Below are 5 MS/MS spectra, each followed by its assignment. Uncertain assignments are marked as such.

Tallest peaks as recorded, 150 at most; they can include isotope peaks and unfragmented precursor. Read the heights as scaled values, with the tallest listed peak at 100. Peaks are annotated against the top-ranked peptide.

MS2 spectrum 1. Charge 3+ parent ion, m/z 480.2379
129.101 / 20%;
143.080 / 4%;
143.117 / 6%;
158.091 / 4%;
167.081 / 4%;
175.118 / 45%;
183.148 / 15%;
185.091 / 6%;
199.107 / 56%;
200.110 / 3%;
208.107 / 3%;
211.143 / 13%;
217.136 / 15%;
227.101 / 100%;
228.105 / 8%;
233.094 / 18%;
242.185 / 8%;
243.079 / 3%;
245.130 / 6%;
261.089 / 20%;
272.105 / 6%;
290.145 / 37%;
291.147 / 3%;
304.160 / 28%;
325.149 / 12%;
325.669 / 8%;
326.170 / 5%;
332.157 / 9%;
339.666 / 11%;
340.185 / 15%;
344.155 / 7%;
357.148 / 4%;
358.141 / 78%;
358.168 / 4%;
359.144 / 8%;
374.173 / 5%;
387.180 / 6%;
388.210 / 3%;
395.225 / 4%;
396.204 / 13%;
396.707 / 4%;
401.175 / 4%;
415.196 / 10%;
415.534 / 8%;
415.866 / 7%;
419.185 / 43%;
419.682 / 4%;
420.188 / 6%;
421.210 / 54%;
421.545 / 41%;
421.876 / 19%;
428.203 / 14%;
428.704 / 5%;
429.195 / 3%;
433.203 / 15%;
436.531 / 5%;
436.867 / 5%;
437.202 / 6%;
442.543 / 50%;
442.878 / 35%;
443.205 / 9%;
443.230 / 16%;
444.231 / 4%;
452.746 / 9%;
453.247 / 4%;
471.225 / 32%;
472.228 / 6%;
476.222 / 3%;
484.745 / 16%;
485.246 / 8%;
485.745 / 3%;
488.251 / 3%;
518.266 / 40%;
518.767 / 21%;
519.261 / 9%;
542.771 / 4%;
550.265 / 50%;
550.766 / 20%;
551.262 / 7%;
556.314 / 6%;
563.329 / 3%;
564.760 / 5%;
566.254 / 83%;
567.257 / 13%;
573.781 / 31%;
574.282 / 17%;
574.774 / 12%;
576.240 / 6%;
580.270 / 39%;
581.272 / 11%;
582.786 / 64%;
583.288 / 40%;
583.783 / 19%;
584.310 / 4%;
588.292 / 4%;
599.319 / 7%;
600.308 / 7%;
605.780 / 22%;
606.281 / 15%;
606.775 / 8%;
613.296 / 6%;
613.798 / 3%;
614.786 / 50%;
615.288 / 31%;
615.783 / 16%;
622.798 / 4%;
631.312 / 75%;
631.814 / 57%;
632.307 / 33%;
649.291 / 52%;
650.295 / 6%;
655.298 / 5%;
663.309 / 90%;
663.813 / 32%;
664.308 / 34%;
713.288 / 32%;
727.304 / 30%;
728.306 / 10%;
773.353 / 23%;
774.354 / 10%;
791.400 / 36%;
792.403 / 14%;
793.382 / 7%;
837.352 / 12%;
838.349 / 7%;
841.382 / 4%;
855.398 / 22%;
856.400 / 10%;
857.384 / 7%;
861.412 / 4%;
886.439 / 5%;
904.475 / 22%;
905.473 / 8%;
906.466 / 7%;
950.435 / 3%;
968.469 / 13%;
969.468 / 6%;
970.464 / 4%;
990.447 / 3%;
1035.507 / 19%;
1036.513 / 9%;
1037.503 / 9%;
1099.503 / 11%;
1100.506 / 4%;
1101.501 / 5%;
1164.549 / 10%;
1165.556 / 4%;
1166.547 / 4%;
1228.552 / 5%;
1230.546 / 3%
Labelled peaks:
* 175.118 = y1 +R
* 290.145 = y2 +D
* 419.185 = y3 +E
* 566.254 = y4 +F
* 713.288 = y5 +M(+15.99)
* 357.148 = y5++
* 855.398 = y6 +K(+14.02)
* 428.203 = y6++
* 484.745 = y7++ +L
* 550.265 = y8++ +M
* 1228.552 = y9 +E
* 614.786 = y9++
* 663.309 = y10++ +P
* 442.543 = y10+++
* 211.143 = b2 +LP
* 340.185 = b3 +E
* 471.225 = b4 +M
* 584.310 = b5 +L
* 158.091 = y1-NH3
* 401.175 = y3-H2O
* 649.291 = y5-CH4SO
* 325.149 = y5-CH4SO++
* 791.400 = y6-CH4SO
* 396.204 = y6-CH4SO++
* 452.746 = y7-CH4SO++
* 518.266 = y8-CH4SO++
* 582.786 = y9-CH4SO++
* 605.780 = y9-H2O++
* 631.312 = y10-CH4SO++
* 183.148 = a2
* 443.230 = a4
* 556.314 = a5
* 358.141 = internal PEM
* 374.173 = internal EML
* 291.147 = y2 13C
* 359.144 = internal PEM 13C
* 396.707 = y6-CH4SO++ 13C
* 420.188 = y3 13C
* 428.704 = y6++ 13C
* 442.878 = y10+++ 13C
* 444.231 = a4 13C
* 453.247 = y7-CH4SO++ 13C
* 472.228 = b4 13C
* 485.246 = y7++ 13C
* 485.745 = y7++ 13C2
* 518.767 = y8-CH4SO++ 13C
* 550.766 = y8++ 13C
* 567.257 = y4 13C
* 583.288 = y9-CH4SO++ 13C
* 606.281 = y9-H2O++ 13C
* 615.288 = y9++ 13C
* 631.814 = y10-CH4SO++ 13C
* 650.295 = y5-CH4SO 13C
* 663.813 = y10++ 13C
* 664.308 = y10++ 13C2
* 792.403 = y6-CH4SO 13C
* 856.400 = y6 13C
Proposed peptide: LPEMLK(+14.02)M(+15.99)FEDR
Reliability: 80%
Other contenders: something unlisted (prob. 20%)

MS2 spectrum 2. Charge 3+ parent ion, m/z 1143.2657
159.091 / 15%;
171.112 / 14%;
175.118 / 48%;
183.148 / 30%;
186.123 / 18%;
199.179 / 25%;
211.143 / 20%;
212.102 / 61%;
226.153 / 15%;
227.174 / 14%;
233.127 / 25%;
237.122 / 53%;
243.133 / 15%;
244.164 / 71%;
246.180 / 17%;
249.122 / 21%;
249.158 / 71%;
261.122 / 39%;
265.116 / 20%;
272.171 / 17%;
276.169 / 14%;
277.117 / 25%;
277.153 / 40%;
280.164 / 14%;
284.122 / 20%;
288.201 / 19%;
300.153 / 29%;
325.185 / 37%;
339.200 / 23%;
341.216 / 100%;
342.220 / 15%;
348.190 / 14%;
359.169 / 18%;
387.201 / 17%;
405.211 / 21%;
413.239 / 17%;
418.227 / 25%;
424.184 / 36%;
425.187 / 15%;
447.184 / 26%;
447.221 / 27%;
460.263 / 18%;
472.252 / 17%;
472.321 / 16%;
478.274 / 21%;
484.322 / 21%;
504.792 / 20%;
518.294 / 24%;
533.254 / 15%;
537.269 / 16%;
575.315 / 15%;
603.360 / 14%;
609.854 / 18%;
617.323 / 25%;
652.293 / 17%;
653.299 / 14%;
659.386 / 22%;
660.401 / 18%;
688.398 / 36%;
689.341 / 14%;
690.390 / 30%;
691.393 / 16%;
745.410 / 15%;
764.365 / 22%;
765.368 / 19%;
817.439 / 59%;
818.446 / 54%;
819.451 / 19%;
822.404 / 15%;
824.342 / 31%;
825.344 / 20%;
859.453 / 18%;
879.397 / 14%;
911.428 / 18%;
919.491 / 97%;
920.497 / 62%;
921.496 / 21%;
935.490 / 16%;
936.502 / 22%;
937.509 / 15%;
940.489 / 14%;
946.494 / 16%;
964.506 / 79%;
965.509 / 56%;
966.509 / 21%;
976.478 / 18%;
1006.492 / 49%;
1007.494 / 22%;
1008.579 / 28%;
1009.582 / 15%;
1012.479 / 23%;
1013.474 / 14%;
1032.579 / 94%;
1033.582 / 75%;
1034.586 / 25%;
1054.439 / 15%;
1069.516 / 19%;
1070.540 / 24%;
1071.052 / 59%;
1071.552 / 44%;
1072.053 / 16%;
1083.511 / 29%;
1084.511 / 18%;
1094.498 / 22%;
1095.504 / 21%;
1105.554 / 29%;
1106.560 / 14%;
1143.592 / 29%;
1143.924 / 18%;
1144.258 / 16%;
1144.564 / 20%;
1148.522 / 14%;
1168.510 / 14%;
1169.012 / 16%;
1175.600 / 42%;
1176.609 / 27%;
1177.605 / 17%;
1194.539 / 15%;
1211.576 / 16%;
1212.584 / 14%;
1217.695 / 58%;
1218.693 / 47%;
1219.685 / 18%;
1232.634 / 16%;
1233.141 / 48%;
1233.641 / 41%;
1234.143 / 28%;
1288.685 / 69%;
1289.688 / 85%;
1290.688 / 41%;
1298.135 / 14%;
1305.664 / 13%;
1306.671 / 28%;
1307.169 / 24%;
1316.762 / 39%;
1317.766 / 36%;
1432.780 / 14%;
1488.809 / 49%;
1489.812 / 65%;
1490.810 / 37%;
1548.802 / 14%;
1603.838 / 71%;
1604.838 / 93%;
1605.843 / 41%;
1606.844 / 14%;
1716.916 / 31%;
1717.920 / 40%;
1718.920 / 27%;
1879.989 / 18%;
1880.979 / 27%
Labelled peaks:
* 175.118 = y1 +R
* 288.201 = y2 +I
* 472.321 = y4 +AI
* 603.360 = y5 +M
* 690.390 = y6 +S
* 919.491 = y8 +TQ
* 1032.579 = y9 +L
* 1217.695 = y10 +K(+57.02)
* 1316.762 = y11 +V
* 1488.809 = y13 +GD
* 1603.838 = y14 +D
* 1716.916 = y15 +I
* 1879.989 = y16 +Y
* 940.489 = y16++
* 1232.634 = y21++
* 276.169 = b2 +KF
* 405.211 = b3 +E
* 518.294 = b4 +L
* 575.315 = b5 +G
* 688.398 = b6 +L
* 817.439 = b7 +E
* 964.506 = b8 +F
* 1175.600 = b10 +PN
* 1288.685 = b11 +L
* 1548.802 = b13 +PY
* 1305.664 = b22++
* 387.201 = b3-H2O
* 946.494 = b8-H2O
* 660.401 = a6
* 300.153 = internal ELG
* 325.185 = internal PNL
* 359.169 = internal FPN
* 413.239 = internal ELGL
* 424.184 = internal PYY
* 447.221 = internal FELG
* 472.252 = internal FPNL
* 537.269 = internal LPYY
* 652.293 = internal PYYID
* 425.187 = internal PYY 13C
* 653.299 = internal PYYID 13C
* 691.393 = y6 13C
* 818.446 = b7 13C
* 819.451 = b7 13C2
* 920.497 = y8 13C
* 921.496 = y8 13C2
* 965.509 = b8 13C
* 966.509 = b8 13C2
* 1033.582 = y9 13C
* 1034.586 = y9 13C2
* 1176.609 = b10 13C
* 1177.605 = b10 13C2
* 1218.693 = y10 13C
* 1219.685 = y10 13C2
* 1289.688 = b11 13C
* 1290.688 = b11 13C2
* 1317.766 = y11 13C
* 1489.812 = y13 13C
* 1490.810 = y13 13C2
* 1604.838 = y14 13C
* 1605.843 = y14 13C2
* 1606.844 = y14 13C3
* 1717.920 = y15 13C
* 1718.920 = y15 13C2
* 1880.979 = y16 13C
Proposed peptide: KFELGLEFPNLPYYIDGDVK(+57.02)LTQSMAIIR
Reliability: 90%
Other contenders: nothing close

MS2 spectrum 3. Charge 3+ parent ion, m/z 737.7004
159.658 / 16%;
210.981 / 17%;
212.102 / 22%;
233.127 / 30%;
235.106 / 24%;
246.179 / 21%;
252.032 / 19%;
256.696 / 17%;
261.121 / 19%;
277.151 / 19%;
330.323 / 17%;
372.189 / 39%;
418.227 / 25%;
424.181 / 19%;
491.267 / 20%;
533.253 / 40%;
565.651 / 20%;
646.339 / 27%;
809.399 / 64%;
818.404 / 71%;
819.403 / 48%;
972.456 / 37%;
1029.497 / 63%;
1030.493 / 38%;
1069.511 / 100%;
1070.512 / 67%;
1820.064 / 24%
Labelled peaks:
* 246.179 = y2 +VK
* 418.227 = y4 +GD
* 533.253 = y5 +D
* 646.339 = y6 +I
* 809.399 = y7 +Y
* 972.456 = y8 +Y
* 1069.511 = y9 +P
* 372.189 = b3 +FE(-18.01)L
* 818.404 = b7
* 1029.497 = b9 +PN
* 212.102 = internal PN
* 233.127 = internal PY-CO
* 261.121 = internal PY
* 277.151 = internal YI
* 424.181 = internal PYY
* 819.403 = b7 13C
* 1030.493 = b9 13C
* 1070.512 = y9 13C
Proposed peptide: FE(-18.01)LGLEFPNLPYYIDGDVK
Reliability: 80%
Other contenders: FELGLE(-18.01)FPNLPYYIDGDVK (prob. 5%); something unlisted (prob. 15%)

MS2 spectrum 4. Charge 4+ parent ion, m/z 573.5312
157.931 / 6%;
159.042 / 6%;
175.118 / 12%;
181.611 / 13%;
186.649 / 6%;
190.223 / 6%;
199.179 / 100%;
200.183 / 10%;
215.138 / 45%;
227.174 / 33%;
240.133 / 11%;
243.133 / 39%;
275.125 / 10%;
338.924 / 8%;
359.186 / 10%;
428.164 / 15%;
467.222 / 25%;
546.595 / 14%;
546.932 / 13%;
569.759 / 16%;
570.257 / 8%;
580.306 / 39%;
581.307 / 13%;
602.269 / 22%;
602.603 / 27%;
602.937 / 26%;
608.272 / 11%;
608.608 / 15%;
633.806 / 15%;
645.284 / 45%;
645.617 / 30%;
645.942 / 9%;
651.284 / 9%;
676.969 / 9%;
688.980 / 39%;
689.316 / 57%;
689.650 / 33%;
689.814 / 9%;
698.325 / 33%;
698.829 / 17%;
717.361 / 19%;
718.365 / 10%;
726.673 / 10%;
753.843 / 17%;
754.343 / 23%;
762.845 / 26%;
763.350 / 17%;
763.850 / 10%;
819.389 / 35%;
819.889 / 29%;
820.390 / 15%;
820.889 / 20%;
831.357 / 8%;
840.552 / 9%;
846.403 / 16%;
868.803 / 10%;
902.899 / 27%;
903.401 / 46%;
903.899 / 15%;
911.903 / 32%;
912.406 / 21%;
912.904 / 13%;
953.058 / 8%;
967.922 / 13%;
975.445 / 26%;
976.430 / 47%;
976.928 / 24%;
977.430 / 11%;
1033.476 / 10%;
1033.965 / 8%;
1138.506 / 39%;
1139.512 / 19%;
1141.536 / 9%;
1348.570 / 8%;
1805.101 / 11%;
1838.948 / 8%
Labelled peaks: no assignments
Proposed peptide: unknown

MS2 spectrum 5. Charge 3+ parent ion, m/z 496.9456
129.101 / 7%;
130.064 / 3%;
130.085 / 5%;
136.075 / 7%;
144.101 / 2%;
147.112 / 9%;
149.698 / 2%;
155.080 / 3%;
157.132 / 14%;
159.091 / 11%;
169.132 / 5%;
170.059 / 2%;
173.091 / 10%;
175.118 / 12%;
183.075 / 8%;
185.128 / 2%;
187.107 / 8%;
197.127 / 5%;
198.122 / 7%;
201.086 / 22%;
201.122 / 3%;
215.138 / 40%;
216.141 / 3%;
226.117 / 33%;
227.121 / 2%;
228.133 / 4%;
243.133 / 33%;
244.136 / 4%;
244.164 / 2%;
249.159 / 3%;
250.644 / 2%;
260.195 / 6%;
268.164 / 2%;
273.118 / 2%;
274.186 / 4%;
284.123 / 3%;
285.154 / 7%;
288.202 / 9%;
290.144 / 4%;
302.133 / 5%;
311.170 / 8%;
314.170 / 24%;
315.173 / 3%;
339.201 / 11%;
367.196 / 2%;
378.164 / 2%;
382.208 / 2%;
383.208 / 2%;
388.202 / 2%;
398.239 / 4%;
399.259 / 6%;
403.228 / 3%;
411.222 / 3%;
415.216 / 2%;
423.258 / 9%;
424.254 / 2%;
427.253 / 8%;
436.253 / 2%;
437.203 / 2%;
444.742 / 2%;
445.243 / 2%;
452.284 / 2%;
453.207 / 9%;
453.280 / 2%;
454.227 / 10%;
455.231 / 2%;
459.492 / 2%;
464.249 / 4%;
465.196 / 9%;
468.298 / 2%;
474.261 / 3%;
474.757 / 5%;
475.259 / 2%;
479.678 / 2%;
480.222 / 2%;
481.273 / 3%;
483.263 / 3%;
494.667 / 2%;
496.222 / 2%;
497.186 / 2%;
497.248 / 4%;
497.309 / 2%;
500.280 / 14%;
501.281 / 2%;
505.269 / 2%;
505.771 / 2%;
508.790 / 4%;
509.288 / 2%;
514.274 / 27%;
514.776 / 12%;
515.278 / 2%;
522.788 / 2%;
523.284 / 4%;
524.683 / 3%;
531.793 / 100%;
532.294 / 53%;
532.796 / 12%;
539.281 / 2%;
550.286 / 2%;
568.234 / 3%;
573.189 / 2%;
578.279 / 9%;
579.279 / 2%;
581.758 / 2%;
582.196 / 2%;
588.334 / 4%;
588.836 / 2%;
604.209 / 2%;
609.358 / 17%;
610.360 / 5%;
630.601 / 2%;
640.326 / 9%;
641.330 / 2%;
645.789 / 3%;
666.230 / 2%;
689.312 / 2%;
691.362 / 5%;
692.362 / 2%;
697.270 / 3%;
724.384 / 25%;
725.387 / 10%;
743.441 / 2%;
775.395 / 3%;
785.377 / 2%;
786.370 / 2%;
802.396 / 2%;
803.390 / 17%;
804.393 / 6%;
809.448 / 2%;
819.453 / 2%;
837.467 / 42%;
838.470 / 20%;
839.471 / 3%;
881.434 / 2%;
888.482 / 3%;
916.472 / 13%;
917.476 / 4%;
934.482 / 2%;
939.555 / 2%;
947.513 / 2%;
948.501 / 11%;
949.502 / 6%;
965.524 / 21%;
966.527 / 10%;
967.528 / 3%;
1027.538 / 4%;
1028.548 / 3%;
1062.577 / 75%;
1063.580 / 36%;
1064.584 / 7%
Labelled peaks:
* 147.112 = y1 +K
* 260.195 = y2 +L
* 423.258 = y3 +Y
* 609.358 = y4 +K(+58.01)
* 724.384 = y5 +D
* 837.467 = y6 +I
* 965.524 = y7 +Q
* 483.263 = y7++
* 1062.577 = y8 +P
* 531.793 = y8++
* 588.334 = y9++ +I
* 243.133 = b2 +IE
* 314.170 = b3 +A
* 427.253 = b4 +I
* 129.101 = y1-H2O
* 130.085 = y1-NH3
* 819.453 = y6-H2O
* 947.513 = y7-H2O
* 948.501 = y7-NH3
* 474.261 = y7-H2O++
* 474.757 = y7-NH3++
* 522.788 = y8-H2O++
* 523.284 = y8-NH3++
* 215.138 = a2
* 399.259 = a4
* 157.132 = internal AI-CO
* 173.091 = internal EA-CO
* 183.075 = internal EA-H2O
* 185.128 = internal AI
* 198.122 = internal PQ-CO
* 201.086 = internal EA
* 226.117 = internal PQ
* 302.133 = internal DK(+58.01)
* 339.201 = internal IPQ
* 411.222 = internal EAIP
* 415.216 = internal IDK(+58.01)
* 452.284 = internal IPQI
* 454.227 = internal PQID
* 465.196 = internal DK(+58.01)Y
* 578.279 = internal IDK(+58.01)Y
* 640.326 = internal PQIDK(+58.01)
* 803.390 = internal PQIDK(+58.01)Y
* 136.075 = imm(Y)
* 216.141 = a2 13C
* 227.121 = internal PQ 13C
* 244.136 = b2 13C
* 315.173 = b3 13C
* 455.231 = internal PQID 13C
* 475.259 = y7-NH3++ 13C
* 532.294 = y8++ 13C
* 532.796 = y8++ 13C2
* 579.279 = internal IDK(+58.01)Y 13C
* 588.836 = y9++ 13C
* 610.360 = y4 13C
* 641.330 = internal PQIDK(+58.01) 13C
* 725.387 = y5 13C
* 804.393 = internal PQIDK(+58.01)Y 13C
* 838.470 = y6 13C
* 839.471 = y6 13C2
* 949.502 = y7-NH3 13C
* 966.527 = y7 13C
* 967.528 = y7 13C2
* 1063.580 = y8 13C
* 1064.584 = y8 13C2
Proposed peptide: IEAIPQIDK(+58.01)YLK
Reliability: 75%
Other contenders: something unlisted (prob. 25%)

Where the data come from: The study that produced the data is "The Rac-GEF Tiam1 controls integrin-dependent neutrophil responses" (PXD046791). The sample was prepared from Mus musculus. Experimental condition: material: neutrophils; treatment: fMLP; bait GST-Rac1-G15A; extract: GST-Rac1-G15A pull-down, high-pH reversed-phase fractions. Protease for the digest: trypsin. The instrument in this experiment was Orbitrap Fusion Lumos; ions were fragmented by HCD.